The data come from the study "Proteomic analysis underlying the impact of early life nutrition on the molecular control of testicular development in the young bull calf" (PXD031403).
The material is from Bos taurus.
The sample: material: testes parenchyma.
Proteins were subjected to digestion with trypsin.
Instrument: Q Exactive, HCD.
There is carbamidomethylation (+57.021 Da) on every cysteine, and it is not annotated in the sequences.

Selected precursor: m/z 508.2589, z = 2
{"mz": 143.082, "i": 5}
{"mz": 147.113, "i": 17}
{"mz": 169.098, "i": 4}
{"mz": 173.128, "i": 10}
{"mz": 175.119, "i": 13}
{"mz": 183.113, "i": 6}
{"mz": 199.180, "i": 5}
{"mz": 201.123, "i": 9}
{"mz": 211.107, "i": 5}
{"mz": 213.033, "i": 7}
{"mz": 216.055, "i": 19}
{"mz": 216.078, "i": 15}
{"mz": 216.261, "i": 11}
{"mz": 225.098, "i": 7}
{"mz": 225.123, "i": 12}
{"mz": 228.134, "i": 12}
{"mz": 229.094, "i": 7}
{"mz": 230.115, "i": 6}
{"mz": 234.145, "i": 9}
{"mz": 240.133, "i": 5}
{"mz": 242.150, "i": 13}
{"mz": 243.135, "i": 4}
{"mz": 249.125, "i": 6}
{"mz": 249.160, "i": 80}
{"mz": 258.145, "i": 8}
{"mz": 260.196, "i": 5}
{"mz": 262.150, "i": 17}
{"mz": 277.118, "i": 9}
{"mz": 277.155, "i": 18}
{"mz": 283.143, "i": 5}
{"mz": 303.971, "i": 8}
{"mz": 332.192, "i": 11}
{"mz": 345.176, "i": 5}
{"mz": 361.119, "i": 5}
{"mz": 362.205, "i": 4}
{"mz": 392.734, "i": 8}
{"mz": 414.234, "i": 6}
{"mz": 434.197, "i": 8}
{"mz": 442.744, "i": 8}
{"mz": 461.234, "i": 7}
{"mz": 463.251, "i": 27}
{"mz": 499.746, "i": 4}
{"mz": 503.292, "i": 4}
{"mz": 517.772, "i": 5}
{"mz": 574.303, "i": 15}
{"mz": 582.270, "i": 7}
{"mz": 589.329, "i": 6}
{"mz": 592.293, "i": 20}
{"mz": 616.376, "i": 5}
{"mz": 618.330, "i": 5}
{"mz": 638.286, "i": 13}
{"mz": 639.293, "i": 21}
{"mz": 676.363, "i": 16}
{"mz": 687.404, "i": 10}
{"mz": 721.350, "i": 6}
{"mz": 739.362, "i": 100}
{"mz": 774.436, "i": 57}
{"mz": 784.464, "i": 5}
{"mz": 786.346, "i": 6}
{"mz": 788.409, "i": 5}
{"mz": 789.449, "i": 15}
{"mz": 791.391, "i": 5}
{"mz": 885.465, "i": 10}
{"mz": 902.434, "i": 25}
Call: LYFETQSK
Chance of being right: 99%
PTMs: none
Calculated monoisotopic mass: 1014.5022 Da
Share of listed intensity explained: 39%
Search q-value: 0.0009
Species: Bos taurus
Observed mass: 1014.503 Da
Assignments: y1 +K = 147.113; y2 +S = 234.145; y3 +Q = 362.205; y4 +T = 463.251; y5 +E = 592.293; y6 +F = 739.362; y7 +Y = 902.434; b2 +LY = 277.155; y3-NH3 = 345.176; y6-H2O = 721.350; a2 = 249.160; prec-NH3 2+ = 499.746